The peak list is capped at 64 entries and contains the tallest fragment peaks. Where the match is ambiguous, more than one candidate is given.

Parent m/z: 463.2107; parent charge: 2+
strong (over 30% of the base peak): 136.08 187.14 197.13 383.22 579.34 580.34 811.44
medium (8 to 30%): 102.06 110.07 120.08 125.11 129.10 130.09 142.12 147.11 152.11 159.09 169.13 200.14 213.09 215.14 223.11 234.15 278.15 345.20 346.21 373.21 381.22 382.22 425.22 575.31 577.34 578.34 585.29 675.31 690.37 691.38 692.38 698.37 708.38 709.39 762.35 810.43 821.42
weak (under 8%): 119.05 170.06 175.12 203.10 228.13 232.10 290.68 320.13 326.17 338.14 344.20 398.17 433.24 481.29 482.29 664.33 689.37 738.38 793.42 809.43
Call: YSSYFMK
Chance of being right: 99%
Also possible: none in contention
Chemical formula: C44H60N8O12S | Precursor mass error: +1.8 ppm | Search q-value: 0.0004 | Stretches of unproven order: none
Matched peaks: 147.11 = y1, 278.15 = y2, 425.22 = y3, 675.31 = y5, 762.35 = y6, 338.14 = b3, 129.10 = y1-H2O, 130.09 = y1-NH3, 320.13 = b3-H2O, 223.11 = a2, 398.17 = internal-SYF, 120.08 = immonium F, 136.08 = immonium Y

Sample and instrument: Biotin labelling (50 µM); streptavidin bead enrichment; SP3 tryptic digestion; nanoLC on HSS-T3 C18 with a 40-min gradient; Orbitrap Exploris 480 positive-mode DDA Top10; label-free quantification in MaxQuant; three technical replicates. Experimental condition: organism: Plasmodium falciparum; strain: NF54; extract: streptavidin pull-down of biotinylated proteins; method: nanoLC-MS/MS Orbitrap Exploris 480 DDA positive mode. The proteins had been digested by trypsin. MS/MS fragmentation: HCD.